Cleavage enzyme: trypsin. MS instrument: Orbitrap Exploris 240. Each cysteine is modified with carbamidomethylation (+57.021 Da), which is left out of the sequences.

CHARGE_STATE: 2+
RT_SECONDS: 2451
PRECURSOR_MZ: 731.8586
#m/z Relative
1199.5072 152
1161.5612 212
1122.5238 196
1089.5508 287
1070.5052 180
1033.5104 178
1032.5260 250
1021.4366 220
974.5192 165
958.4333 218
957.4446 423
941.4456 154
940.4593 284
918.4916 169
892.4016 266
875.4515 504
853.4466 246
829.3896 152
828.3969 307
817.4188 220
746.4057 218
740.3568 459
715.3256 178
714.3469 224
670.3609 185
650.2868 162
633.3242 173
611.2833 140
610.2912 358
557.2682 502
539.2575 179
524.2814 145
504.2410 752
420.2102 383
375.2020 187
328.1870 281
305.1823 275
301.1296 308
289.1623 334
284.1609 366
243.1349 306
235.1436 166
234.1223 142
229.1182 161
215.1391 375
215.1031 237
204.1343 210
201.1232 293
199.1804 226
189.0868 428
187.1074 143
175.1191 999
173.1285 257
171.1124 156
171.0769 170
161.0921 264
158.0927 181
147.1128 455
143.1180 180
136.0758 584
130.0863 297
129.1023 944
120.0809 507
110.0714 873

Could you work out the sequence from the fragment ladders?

Given a precursor m/z of 731.8586 and a charge of 2+, the neutral mass equals 1461.703 Da.

We read the y series from the C-terminus, starting from water plus a proton (19.018):
y1 147.1128: +128.0950 = K
y2 204.1343: +57.0215 = G
y3 305.1823: +101.0480 = T
y4 420.2102: +115.0279 = possibly D
y5 557.2682: +137.0580 = H
y6 670.3609: +113.0927 = L/I
y7 817.4188: +147.0579 = F
y9 1032.5260: +215.1072 = a gap (could be K + S, or N + T, or Q + S, in either order)
y10 1161.5612: +129.0352 = E
Intact peptide (MH+) less the final y ion: 301.15 = an unassigned stretch

Partial sequence: [301.15]E[215.1072]FLH[115.0279]TGK. Leu and Ile weigh the same, so both are written L.

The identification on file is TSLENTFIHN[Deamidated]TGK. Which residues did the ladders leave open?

301.15 = TSL (calculated 301.164)
215.1072 = NT (calculated 215.091)
115.0279 = N[Deamidated] (calculated 115.027)
The peptide's calculated mass is 1461.710 Da.

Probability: 0.99
Peaks accounted for: 110.0714 [immonium H], 120.0809 [immonium F], 129.1023 [y1-H2O], 130.0863 [y1-NH3], 147.1128 [y1], 161.0921 [a2], 171.0769 [b2-H2O], 187.1074 [y2-NH3], 189.0868 [b2], 204.1343 [y2], 284.1609 [b3-H2O], 305.1823 [y3], 420.2102 [y4], 539.2575 [y5-H2O], 557.2682 [y5], 670.3609 [y6], 817.4188 [y7], 1032.5260 [y9], 1161.5612 [y10]